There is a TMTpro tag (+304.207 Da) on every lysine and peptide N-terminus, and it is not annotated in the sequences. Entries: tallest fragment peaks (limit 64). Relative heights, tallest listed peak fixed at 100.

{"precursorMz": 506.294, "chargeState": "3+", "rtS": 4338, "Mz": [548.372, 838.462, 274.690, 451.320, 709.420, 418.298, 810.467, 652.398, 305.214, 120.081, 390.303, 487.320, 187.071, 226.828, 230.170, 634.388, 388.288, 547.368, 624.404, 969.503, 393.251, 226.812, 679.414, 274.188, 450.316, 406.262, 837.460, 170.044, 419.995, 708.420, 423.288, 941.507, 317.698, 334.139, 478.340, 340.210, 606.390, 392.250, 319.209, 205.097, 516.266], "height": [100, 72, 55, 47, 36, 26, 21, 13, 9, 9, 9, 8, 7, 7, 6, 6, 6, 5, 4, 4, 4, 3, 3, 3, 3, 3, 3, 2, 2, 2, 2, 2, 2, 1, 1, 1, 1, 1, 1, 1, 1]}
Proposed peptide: ISFGEMPK (confidence 0.99)
PTMs: only the fixed ones | Explained intensity: 88% | Observed mass: 1515.860 Da | Residues whose order the peaks leave open: S2-F3
Fragment annotation: 548.372: y(2) | 838.462: b(5) | 274.690: y(2)++ | 451.320: y(1) | 709.420: b(4) | 418.298: b(1) | 810.467: a(5) | 652.398: b(3) | 305.214: cleaved tag | 120.081: F immonium | 390.303: a(1) | 487.320: b(2)-H2O | 187.071: int(GE) | 634.388: b(3)-H2O | 624.404: a(3) | 969.503: b(6) | 679.414: y(3) | 941.507: a(6) | 334.139: int(FGE) | 340.210: y(3)++ | 205.097: int(FG)

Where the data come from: Digestion was done with trypsin. Instrument of acquisition: Orbitrap Fusion Lumos.